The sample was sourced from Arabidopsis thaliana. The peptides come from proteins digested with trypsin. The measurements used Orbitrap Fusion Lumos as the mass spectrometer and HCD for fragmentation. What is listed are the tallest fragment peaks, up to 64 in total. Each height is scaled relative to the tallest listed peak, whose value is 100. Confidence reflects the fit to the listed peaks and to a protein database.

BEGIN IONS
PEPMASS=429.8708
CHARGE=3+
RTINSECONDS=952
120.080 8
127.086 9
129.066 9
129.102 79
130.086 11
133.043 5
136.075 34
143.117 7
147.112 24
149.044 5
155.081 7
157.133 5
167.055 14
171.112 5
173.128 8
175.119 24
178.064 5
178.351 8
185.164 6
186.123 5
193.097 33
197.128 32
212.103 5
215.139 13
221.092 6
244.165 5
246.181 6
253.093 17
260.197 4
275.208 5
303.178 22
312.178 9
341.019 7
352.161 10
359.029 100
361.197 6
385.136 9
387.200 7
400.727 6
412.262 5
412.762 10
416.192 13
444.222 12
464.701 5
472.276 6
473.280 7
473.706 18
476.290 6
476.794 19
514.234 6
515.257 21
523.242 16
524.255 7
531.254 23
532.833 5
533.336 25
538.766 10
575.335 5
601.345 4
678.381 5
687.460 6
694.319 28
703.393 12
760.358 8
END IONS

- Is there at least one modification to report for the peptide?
  No.

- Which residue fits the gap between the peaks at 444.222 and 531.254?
  The distance between the peaks is 87.032, which fits the residue mass of serine (S), 87.032.

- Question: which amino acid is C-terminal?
  Arginine, R.

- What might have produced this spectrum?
  EIVDHYSGPDR, 99%

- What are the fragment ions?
  m/z 175.119: y1
m/z 387.200: y3
m/z 444.222: y4
m/z 531.254: y5
m/z 694.319: y6
m/z 416.192: y7^2
m/z 473.706: y8^2
m/z 523.242: y9^2
m/z 464.701: y8-H2O^2
m/z 215.139: a2
m/z 352.161: int(VDH)
m/z 136.075: imm. Y

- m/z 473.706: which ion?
  The ion observed at m/z 473.706 is y8^2. It represents the last 8 residues (DHYSGPDR), charge 2+.

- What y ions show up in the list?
  y1, y3, y4, y5, y6, y7, y8 and y9.

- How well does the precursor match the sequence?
  The computed m/z is 429.8703; the error is therefore +1.1 ppm.

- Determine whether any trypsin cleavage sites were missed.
  No, none.